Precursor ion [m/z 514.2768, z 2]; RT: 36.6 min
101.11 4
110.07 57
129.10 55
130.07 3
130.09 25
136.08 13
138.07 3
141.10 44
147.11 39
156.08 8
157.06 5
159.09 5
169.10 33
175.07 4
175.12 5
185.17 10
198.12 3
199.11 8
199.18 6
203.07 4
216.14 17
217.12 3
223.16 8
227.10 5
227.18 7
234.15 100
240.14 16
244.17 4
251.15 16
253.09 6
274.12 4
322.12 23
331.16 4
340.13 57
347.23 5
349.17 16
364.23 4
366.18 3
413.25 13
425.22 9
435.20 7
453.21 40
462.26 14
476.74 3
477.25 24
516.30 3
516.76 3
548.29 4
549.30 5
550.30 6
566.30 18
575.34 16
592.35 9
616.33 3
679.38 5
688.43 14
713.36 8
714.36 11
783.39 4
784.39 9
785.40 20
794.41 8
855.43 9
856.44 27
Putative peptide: SDHLIIDSK
Match confidence: secure, 99%
PTMs: none; Elemental formula: C44H74N12O16; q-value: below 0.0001; Organism: Candida albicans; Stretches of unproven order: S1-D2
Annotation:
m/z 234.15: y2
m/z 340.13: b3
m/z 110.07: H immonium
m/z 129.10: y1-H2O
m/z 453.21: b4
m/z 147.11: y1
m/z 130.09: y1-NH3
m/z 322.12: b3-H2O
m/z 566.30: b5
m/z 216.14: y2-H2O
m/z 251.15: internal-HL
m/z 575.34: y5
m/z 349.17: y3
m/z 462.26: y4
m/z 688.43: y6
m/z 413.25: y7++
m/z 425.22: a4
m/z 794.41: b7
m/z 223.16: internal-HL-CO
m/z 227.18: internal-LI
m/z 435.20: b4-H2O
m/z 199.18: internal-LI-CO
m/z 253.09: internal-DH
m/z 679.38: b6
m/z 101.11: K immonium
m/z 175.07: a2
m/z 364.23: internal-HLI
m/z 331.16: y3-H2O
m/z 548.29: b5-H2O
m/z 203.07: b2
m/z 217.12: y2-NH3
m/z 366.18: internal-DHL

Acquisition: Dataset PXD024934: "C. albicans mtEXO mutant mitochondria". The material is from Candida albicans. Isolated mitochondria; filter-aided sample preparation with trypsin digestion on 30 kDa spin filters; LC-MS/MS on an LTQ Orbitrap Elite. Protease for the digest: trypsin. The fragmentation method was HCD, and the measurements were made on LTQ Orbitrap Elite.